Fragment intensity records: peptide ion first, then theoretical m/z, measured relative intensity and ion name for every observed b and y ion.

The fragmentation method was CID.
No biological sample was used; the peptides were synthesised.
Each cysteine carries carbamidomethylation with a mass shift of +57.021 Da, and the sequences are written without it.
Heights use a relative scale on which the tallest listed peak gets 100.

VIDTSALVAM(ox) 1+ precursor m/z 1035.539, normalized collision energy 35
429.2344/1.00 [b_4]  449.2428/4.00 [y_4]  520.2800/3.00 [y_5]  587.3035/14.00 [b_6]  607.3120/2.00 [y_6]
700.3876/32.01 [b_7]  708.3597/2.00 [y_7]  799.4560/100.00 [b_8]  823.3866/4.00 [y_8]  870.4931/50.00 [b_9]

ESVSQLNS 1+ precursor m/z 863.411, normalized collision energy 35
316.1503/2.33 [b_3]  333.1768/9.30 [y_3]  461.2354/18.60 [y_4]  531.2409/55.81 [b_5]  548.2675/48.83 [y_5]
644.3250/100.00 [b_6]  647.3359/23.25 [y_6]  758.3679/95.36 [b_7]

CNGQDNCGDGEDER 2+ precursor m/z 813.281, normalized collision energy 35
275.0808/11.32 [b_2]  304.1616/37.74 [y_2]  332.1023/9.44 [b_3]  419.1885/26.42 [y_3]  460.1609/11.32 [b_4]
548.2311/9.44 [y_4]  575.1879/32.08 [b_5]  605.2526/90.58 [y_5]  647.7336/3.78 [y_11++]  676.2444/18.87 [y_12++]
689.2308/15.10 [b_6]  720.2795/24.52 [y_6]  733.2659/9.44 [y_13++]  777.3010/100.00 [y_7]  849.2614/9.44 [b_7]
906.2829/5.66 [b_8]  937.3316/60.40 [y_8]  1021.3098/43.41 [b_9]  1051.3745/67.92 [y_9]  1166.4015/66.02 [y_10]
1207.3739/11.32 [b_11]  1294.4601/9.44 [y_11]  1322.4009/28.30 [b_12]  1351.4816/37.74 [y_12]  1451.4434/7.55 [b_13]

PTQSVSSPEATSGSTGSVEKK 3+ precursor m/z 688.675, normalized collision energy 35
199.1077/2.00 [b_2]  275.2078/4.00 [y_2]  327.1663/8.00 [b_3]  414.1983/5.00 [b_4]  446.7404/2.00 [y_9++]
490.2564/4.00 [y_10++]  503.3188/1.00 [y_4]  513.2667/6.00 [b_5]  540.7802/2.00 [y_11++]  576.2988/8.00 [y_12++]
590.3508/2.00 [y_5]  600.2988/5.00 [b_6]  640.8201/3.00 [y_13++]  647.3723/6.00 [y_6]  732.8625/20.00 [y_15++]
748.4199/4.00 [y_7]  776.3785/100.00 [y_16++]  784.3835/1.00 [b_8]  825.9127/26.00 [y_17++]  835.4520/5.00 [y_8]
869.4287/71.00 [y_18++]  892.4734/11.00 [y_9]  913.4261/3.00 [b_9]  933.4580/60.99 [y_19++]  979.5055/10.00 [y_10]
984.4633/24.00 [b_10]  1080.5531/4.00 [y_11]  1085.5110/2.00 [b_11]  1151.5902/3.00 [y_12]  1377.6857/1.00 [y_14]

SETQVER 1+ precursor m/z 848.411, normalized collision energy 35
304.1616/2.00 [y_2]  318.1296/2.00 [b_3]  403.2299/2.00 [y_3]  446.1881/5.00 [b_4]  531.2885/2.00 [y_4]
545.2566/7.00 [b_5]  632.3362/100.00 [y_5]  674.2991/3.00 [b_6]

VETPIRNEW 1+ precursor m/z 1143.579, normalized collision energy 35
604.2838/3.00 [y_4]  696.4039/10.00 [b_6]  810.4468/9.00 [b_7]  814.4206/9.00 [y_6]  915.4683/100.00 [y_7]
939.4894/36.01 [b_8]

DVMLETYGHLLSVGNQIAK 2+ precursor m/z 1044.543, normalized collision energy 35
331.2340/4.00 [y_3]  346.1431/8.00 [b_3]  459.2926/10.00 [y_4]  465.2744/2.00 [y_9++]  521.8164/1.00 [y_10++]
523.7342/2.00 [b_9++]  573.3355/9.00 [y_5]  580.2762/2.00 [b_10++]  588.2698/7.00 [b_5]  590.3458/4.00 [y_11++]
630.3569/68.99 [y_6]  636.8183/2.00 [b_11++]  680.3343/3.00 [b_12++]  689.3174/9.00 [b_6]  700.3882/4.00 [y_13++]
729.4254/26.00 [y_7]  750.9121/8.00 [y_14++]  758.3792/2.00 [b_14++]  815.4334/15.00 [y_15++]  816.4574/100.00 [y_8]
852.3808/5.00 [b_7]  871.9754/30.00 [y_16++]  879.4300/21.00 [b_16++]  909.4022/25.00 [b_8]  929.5414/72.02 [y_9]
935.9720/8.00 [b_17++]  937.4957/37.01 [y_17++]  971.4906/6.00 [b_18++]  987.0298/32.01 [y_18++]  1046.4612/5.00 [b_9]
1159.5452/54.98 [b_10]  1179.6844/38.99 [y_11]  1236.7059/79.98 [y_12]  1272.6293/95.02 [b_11]  1359.6613/18.01 [b_12]
1399.7692/38.99 [y_13]  1458.7297/24.00 [b_13]  1500.8169/31.01 [y_14]  1515.7512/6.00 [b_14]  1629.8595/18.99 [y_15]
1742.9436/3.00 [y_16]  1757.8527/6.00 [b_16]  1870.9368/13.00 [b_17]  1941.9739/4.00 [b_18]

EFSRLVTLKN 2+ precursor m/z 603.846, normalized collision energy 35
261.1557/10.00 [y_2]  277.1183/1.00 [b_2]  344.2236/2.00 [y_6++]  374.2398/6.00 [y_3]  422.2742/2.00 [y_7++]
465.7902/10.00 [y_8++]  473.7715/5.00 [b_8++]  475.2875/18.99 [y_4]  520.2514/5.00 [b_4]  537.8190/16.00 [b_9++]
539.3244/24.00 [y_9++]  574.3559/7.00 [y_5]  633.3355/5.00 [b_5]  687.4399/2.00 [y_6]  732.4039/45.00 [b_6]
833.4516/26.00 [b_7]  930.5731/3.00 [y_8]  946.5356/100.00 [b_8]  1074.6306/9.00 [b_9]

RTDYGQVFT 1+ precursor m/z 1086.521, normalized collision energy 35
373.1830/72.02 [b_3]  536.2463/14.00 [b_4]  551.2824/1.00 [y_5]  593.2678/12.00 [b_5]  721.3264/24.00 [b_6]
820.3948/28.00 [b_7]  930.4203/1.00 [y_8]  967.4632/100.00 [b_8]